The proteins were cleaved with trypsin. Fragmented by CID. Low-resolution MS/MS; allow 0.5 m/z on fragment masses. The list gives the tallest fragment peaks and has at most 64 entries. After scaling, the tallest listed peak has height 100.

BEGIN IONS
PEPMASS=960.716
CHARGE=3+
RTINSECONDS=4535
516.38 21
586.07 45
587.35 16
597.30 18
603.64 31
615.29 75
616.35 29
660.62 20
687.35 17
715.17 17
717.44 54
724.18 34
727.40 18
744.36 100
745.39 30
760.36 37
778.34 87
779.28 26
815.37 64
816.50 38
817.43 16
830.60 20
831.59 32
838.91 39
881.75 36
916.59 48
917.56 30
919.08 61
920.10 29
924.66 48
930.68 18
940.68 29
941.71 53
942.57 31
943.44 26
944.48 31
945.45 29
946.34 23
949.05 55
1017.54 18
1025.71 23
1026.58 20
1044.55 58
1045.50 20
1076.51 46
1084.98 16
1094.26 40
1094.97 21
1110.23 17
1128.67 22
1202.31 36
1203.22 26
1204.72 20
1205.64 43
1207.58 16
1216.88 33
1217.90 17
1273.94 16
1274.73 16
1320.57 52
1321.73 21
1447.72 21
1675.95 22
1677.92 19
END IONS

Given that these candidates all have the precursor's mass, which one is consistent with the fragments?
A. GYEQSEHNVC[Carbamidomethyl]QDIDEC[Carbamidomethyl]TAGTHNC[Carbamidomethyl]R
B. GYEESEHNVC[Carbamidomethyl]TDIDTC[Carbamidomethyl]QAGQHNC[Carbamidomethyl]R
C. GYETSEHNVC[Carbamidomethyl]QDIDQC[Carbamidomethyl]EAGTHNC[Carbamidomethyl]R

A
Matching b and y ions: 25 for A, 9 for B and 9 for C.

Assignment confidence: high, 99%
Fragment ions:
y(5)	687.35
y(12)^2+	717.44
b(12)^2+	724.18
y(6)-NH3	727.40
y(6)	744.36
y(6) iso1	745.39
y(7)	815.37
y(7) iso1	816.50
y(8)	916.59
y(8) iso1	917.56
y(15)^2+	919.08
y(17)^2+	1025.71
b(9)	1044.55
b(9) iso1	1045.50
y(9)	1076.51
y(18)-H2O^2+	1084.98
y(18)^2+	1094.26
y(20)^2+	1202.31
y(10)	1205.64
b(21)-H2O^2+	1207.58
b(21)^2+	1216.88
b(22)^2+	1273.94
y(11)	1320.57
y(11) iso1	1321.73
b(12)	1447.72